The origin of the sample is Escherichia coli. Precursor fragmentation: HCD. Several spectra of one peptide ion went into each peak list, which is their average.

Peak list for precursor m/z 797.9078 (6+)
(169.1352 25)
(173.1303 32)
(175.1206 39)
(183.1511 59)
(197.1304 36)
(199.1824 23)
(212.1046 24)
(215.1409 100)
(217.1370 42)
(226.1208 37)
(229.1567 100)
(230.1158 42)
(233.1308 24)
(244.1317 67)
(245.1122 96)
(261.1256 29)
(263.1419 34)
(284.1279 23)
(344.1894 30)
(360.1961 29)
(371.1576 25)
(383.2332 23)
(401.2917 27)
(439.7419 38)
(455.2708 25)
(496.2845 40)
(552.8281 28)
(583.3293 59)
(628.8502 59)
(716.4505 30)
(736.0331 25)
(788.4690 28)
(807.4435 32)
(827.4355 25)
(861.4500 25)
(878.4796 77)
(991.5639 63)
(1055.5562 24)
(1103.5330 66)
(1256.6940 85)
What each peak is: y6 at 788.4690 | y10 at 1256.6940 | y10++ at 628.8502 | y19++ at 1103.5330 | y19+++ at 736.0331 | b2 +VP at 197.1304 | b8 at 807.4435 | b9 +A at 878.4796 | b10 +L at 991.5639 | b9-NH3 at 861.4500 | a2 at 169.1352 | int GEP at 284.1279 | int PGSE at 371.1576 | int LMLP at 455.2708
Peptide: VPSNPIAQALLEALGEPMLSTSLMLPGSEFTESDPEEIKDRLEK
Est. probability: 0.60
Lower-ranked matches: none of these 0.40